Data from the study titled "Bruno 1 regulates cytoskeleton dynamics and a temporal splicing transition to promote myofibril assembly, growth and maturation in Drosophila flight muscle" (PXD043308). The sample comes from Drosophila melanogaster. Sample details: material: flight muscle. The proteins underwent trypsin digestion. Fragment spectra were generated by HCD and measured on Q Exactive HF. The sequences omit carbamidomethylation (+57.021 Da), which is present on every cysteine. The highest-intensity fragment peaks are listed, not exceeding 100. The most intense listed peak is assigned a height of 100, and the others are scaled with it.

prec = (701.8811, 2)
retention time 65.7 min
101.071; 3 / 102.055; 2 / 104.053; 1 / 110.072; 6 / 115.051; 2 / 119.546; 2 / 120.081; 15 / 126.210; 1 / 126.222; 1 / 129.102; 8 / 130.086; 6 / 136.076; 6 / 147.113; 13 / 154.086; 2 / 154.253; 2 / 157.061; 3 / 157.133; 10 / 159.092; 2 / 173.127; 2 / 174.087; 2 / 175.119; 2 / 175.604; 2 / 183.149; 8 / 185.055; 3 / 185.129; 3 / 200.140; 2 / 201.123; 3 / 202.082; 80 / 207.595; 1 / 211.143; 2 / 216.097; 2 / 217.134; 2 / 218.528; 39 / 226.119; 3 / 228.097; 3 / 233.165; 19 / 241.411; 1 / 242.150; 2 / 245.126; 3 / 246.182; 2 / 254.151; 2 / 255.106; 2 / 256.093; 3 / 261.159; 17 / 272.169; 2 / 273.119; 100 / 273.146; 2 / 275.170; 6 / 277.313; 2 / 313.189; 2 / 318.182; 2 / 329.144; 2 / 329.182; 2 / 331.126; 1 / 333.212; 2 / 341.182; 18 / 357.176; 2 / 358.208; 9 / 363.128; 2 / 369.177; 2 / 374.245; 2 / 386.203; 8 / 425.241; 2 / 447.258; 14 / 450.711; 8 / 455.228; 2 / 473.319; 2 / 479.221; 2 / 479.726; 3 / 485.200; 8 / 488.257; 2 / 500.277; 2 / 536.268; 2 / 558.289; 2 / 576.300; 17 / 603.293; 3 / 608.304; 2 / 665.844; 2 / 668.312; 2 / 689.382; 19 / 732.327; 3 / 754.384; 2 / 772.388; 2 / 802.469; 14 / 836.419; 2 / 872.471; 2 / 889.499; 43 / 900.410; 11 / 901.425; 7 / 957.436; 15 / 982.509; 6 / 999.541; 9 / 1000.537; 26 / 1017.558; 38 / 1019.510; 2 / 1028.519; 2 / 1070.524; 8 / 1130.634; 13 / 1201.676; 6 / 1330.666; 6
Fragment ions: 147.113 is y1 +K; 246.182 is y2 +V; 333.212 is y3 +S; 447.258 is y4 +N; 576.300 is y5 +E; 689.382 is y6 +L; 802.469 is y7 +L; 889.499 is y8 +S; 1017.558 is y9 +Q; 1130.634 is y10 +I; 1201.676 is y11 +A; 202.082 is b2 +SN; 273.119 is b3 +A; 386.203 is b4 +I; 129.102 is y1-18; 130.086 is y1-17; 558.289 is y5-18; 872.471 is y8-17; 999.541 is y9-18; 1000.537 is y9-17; 500.277 is y9-18^2+; 185.055 is b2-17; 255.106 is b3-18; 256.093 is b3-17; 369.177 is b4-17; 174.087 is a2; 245.126 is a3; 358.208 is a4; 157.133 is internal-AI-28; 173.127 is internal-SL-28; 185.129 is internal-AI; 201.123 is internal-SL; 216.097 is internal-QS; 242.150 is internal-IQ; 313.189 is internal-AIQ; 329.182 is internal-IQS; 331.126 is internal-ENS; 357.176 is internal-LEN; 101.071 is imm(Q); 102.055 is imm(E)
Peptide call: SNAIQSLLENSVK (0.99)
Modifications: none
Elemental formula: C59H103N17O22
Monoisotopic mass: 1401.7464 Da
Share of listed intensity explained: 63%
Bonds covered: 11 of 12
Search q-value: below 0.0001
From protein: LD24471p (LD24471, O77477)
Location: 288-300
Protein's organism: Drosophila melanogaster
Measured neutral mass: 1401.748 Da